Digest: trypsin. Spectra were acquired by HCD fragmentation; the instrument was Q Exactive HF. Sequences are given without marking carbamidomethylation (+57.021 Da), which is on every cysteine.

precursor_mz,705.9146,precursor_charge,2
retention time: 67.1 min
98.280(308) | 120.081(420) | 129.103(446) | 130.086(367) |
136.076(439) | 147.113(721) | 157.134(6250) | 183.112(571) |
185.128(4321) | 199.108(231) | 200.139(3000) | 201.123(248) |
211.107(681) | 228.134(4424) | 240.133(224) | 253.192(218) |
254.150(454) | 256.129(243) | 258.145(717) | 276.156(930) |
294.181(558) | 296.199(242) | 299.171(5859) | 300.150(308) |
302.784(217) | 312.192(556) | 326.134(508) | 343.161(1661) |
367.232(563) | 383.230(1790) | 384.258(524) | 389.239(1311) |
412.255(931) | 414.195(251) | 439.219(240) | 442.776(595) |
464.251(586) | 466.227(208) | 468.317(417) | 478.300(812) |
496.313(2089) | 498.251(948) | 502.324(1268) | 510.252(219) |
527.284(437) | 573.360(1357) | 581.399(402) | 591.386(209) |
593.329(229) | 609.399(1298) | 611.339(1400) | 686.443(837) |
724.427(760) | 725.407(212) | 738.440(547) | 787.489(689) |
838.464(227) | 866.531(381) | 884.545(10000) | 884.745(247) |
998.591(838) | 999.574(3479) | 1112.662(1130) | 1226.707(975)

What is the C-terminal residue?
That is lysine (K).

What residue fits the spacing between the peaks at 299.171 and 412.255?
Observed difference: 113.084. Matching residue: leucine or isoleucine (L/I). Residue mass: 113.084.

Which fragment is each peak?
147.113 y1 +K; 276.156 y2 +E; 389.239 y3 +I; 502.324 y4 +L; 573.360 y5 +A; 686.443 y6 +L; 787.489 y7 +T; 884.545 y8 +P; 442.776 y8^2+; 999.574 y9 +N[+0.9840]; 1112.662 y10 +L; 1226.707 y11 +N; 185.128 b2 +AL; 299.171 b3 +N; 412.255 b4 +L; 527.284 b5 +N[+0.9840]; 838.464 b8 +PTL; 129.103 y1-H2O; 130.086 y1-NH3; 258.145 y2-H2O; 866.531 y8-H2O; 510.252 b5-NH3; 157.134 a2; 384.258 a4; 199.108 internal PT; 200.139 internal LN-CO; 228.134 internal LN; 294.181 internal PTL-H2O; 312.192 internal PTL; 343.161 internal NLN[+0.9840]; 383.230 internal PTLA; 496.313 internal PTLAL; 609.399 internal PTLALI

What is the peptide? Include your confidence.
  ALNLN[+0.9840]PTLALIEK	confident

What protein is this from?
Myosin light chain alkali (Mlc1, P06742), residues 37 to 49 (not unique: other genes encoding it, 2).

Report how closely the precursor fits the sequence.
The m/z should be 705.9138 in theory, so the error is +1.2 ppm.